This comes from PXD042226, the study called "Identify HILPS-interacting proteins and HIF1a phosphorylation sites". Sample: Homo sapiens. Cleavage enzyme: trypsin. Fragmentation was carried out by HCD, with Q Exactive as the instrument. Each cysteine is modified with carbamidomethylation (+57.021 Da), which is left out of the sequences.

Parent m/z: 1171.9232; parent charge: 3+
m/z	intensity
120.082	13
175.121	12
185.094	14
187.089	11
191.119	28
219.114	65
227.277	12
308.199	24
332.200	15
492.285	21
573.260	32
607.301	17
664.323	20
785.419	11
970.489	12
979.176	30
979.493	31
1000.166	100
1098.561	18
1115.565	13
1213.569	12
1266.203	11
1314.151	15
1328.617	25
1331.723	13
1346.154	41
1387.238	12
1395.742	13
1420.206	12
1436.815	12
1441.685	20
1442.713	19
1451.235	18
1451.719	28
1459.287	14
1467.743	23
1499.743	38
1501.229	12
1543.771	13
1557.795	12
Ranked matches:
* AFLPSPPLPSDMLTYTELVLDDQGQLVHM[+15.9949]NR | 0.80
* AFLPSPPLPSDMLTYTELVLDDQGQLVH[+15.9949]MNR | 0.05
Observed mass: 3512.748 Da
Annotation (best match): 219.114 [b2] | 1346.154 [y23 2+] | 1499.743 [y26 2+] | 573.260 [y4] | 191.119 [a2] | 1328.617 [y11] | 308.199 [int(PPL)] | 1467.743 [b14] | 492.285 [int(PSPPL)] | 1441.685 [y12] | 1442.713 [y25-NH3 2+] | 1451.235 [y25 2+] | 1098.561 [y9] | 607.301 [y10 2+] | 332.200 [b3] | 1314.151 [y23-CH4SO 2+] | 185.094 [int(PS)] | 120.082 [immonium F] | 175.121 [y1] | 1213.569 [y10] | 970.489 [y8] | 785.419 [y6]